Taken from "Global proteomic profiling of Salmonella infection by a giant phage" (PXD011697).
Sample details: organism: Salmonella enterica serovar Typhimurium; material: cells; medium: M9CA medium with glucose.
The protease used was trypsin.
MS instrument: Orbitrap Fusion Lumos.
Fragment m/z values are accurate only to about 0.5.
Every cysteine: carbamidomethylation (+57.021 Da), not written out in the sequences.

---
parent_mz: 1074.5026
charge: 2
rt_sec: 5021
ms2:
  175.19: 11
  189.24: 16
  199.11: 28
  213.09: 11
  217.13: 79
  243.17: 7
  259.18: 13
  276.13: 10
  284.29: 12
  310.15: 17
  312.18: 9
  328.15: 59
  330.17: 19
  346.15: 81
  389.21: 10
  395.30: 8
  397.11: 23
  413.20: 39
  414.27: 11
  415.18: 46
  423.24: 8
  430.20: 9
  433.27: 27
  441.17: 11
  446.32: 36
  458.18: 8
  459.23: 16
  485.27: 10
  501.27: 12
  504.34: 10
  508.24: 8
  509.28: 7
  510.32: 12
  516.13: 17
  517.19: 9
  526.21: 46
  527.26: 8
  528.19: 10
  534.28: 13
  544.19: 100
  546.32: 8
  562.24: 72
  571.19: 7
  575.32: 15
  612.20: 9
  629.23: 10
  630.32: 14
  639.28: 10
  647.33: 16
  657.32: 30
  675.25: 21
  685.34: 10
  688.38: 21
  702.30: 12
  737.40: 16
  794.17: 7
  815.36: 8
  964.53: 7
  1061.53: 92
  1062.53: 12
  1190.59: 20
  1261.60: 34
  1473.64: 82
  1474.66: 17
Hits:
  SEESEIPDAEPFELEGLTR	near certain
Formula: C92H142N22O37
Theoretical neutral mass: 2146.9906 Da
Bonds covered: 15 of 18
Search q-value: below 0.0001
Neutral mass: 2146.991 Da
Peak labels:
- y1, 175.19
- y2, 276.13
- y3, 389.21
- y4, 446.32
- y5, 575.32
- y6, 688.38
- y8, 964.53
- y9, 1061.53
- y10, 1190.59
- y11, 1261.60
- y13, 1473.64
- y13^2+, 737.40
- y14^2+, 794.17
- b2, 217.13
- b3, 346.15
- b4, 433.27
- b5, 562.24
- b6, 675.25
- y2-NH3, 259.18
- b2-H2O, 199.11
- b3-H2O, 328.15
- b4-H2O, 415.18
- b5-H2O, 544.19
- b6-H2O, 657.32
- a5, 534.28
- a6, 647.33
- y9 iso1, 1062.53
- y13 iso1, 1474.66